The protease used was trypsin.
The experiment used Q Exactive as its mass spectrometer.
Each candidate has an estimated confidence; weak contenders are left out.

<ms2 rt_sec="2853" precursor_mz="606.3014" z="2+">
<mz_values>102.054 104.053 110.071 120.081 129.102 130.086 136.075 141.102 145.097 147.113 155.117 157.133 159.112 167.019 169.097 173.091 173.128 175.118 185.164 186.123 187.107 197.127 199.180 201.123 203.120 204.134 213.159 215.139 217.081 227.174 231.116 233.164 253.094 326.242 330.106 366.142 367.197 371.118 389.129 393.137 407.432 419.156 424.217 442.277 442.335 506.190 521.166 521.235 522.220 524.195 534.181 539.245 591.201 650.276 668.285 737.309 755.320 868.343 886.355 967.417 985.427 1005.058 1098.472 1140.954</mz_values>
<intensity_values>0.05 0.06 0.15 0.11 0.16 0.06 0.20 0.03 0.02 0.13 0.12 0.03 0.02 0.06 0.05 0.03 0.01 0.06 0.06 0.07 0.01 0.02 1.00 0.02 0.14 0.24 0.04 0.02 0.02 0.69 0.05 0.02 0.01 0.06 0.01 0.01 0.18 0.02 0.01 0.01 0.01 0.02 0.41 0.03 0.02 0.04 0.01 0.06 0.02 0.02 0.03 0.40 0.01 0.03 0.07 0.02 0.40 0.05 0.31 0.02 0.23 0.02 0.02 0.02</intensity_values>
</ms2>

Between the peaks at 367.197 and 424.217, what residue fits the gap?
Gap 57.020: glycine (G), residue mass 57.021.

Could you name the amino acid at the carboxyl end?
Residue: lysine (K).

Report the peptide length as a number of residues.
Its length is 11 residues.

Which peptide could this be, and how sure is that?
LLVMSEN[+0.9840]GYGK
How sure: near certain, 99%

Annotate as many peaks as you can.
102.054 imm(E); 104.053 imm(M); 129.102 y(1)-H2O+; 130.086 y(1)-NH3+; 136.075 imm(Y); 147.113 y(1)+; 185.164 LV-CO internal; 186.123 y(2)-H2O+; 187.107 y(2)-NH3+; 199.180 a(2)+; 203.120 VM-CO internal; 204.134 y(2)+; 213.159 LV internal; 217.081 SE internal; 227.174 b(2)+; 231.116 VM internal; 326.242 b(3)+; 367.197 y(3)+; 389.129 SEN[+0.9840]G internal; 393.137 N[+0.9840]GYG internal; 424.217 y(4)+; 522.220 y(5)-NH3+; 539.245 y(5)+; 650.276 y(6)-H2O+; 668.285 y(6)+; 737.309 y(7)-H2O+; 755.320 y(7)+; 868.343 y(8)-H2O+; 886.355 y(8)+; 967.417 y(9)-H2O+; 985.427 y(9)+